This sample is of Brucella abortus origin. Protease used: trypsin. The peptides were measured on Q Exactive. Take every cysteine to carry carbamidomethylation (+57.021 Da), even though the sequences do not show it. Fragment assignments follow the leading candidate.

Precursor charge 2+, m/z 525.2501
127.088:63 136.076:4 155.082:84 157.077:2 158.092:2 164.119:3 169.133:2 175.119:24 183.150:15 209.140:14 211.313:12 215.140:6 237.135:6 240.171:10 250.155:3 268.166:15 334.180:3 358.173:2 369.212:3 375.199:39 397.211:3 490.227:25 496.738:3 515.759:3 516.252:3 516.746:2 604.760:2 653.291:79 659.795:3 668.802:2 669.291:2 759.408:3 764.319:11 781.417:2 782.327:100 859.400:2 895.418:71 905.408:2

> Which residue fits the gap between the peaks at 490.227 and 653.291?
The residue matching the gap of 163.064 is tyrosine (Y), residue mass 163.063.

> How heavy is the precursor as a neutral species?
With 1.00728 as the proton mass, (m/z − 1.00728) × 2 = 1048.486 Da.

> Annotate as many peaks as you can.
175.12: y1
375.20: y3
490.23: y4
653.29: y5
782.33: y6
895.42: y7
496.74: y8^2+
155.08: b2
268.17: b3
397.21: b4
158.09: y1-NH3
358.17: y3-NH3
764.32: y6-H2O
250.16: b3-H2O
127.09: a2
240.17: a3
369.21: a4
136.08: immonium Y

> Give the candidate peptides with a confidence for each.
GPLEYDAER (confidence 0.99)

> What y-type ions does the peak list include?
y1, y3, y4, y5, y6, y7 and y8.